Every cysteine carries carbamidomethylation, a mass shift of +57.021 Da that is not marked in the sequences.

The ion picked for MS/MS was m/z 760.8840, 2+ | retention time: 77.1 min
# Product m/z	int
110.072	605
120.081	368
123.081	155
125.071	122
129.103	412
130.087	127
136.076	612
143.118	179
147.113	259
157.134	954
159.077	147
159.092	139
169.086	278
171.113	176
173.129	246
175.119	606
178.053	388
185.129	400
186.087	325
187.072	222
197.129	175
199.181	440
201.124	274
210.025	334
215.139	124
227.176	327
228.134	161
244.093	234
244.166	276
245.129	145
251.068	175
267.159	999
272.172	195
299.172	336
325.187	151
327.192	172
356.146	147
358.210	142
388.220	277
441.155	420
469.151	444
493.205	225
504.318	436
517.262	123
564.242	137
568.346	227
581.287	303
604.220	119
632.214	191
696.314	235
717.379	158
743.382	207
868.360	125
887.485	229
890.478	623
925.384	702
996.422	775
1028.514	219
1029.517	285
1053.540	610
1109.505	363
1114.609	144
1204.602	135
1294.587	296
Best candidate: ILGQLAGGDDCVFR [almost certain, 99%]
PTMs: only the fixed ones
Formula: C65H105N19O21S
Calculated monoisotopic mass: 1519.7453 Da
Matched intensity: 27%
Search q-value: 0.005
Precursor neutral mass: 1519.753 Da
Residues whose order the peaks leave open: G3-Q4, G8-D9, C11-F13
Peaks accounted for: [(120.081, "immonium F"), (175.119, "y1"), (186.087, "internal-AGG"), (199.181, "a2"), (227.176, "b2"), (299.172, "internal-LGQ"), (581.287, "y4"), (696.314, "y5"), (868.360, "y7"), (925.384, "y8"), (996.422, "y9"), (1109.505, "y10"), (1294.587, "y12")]

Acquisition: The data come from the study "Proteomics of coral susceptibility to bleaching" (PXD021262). Conditions of this sample: organism: Montipora capitata; material: coral tissue and skeletal matrix. The peptides result from digestion with trypsin. The mass spectrometer used was Q Exactive, with HCD as the fragmentation method.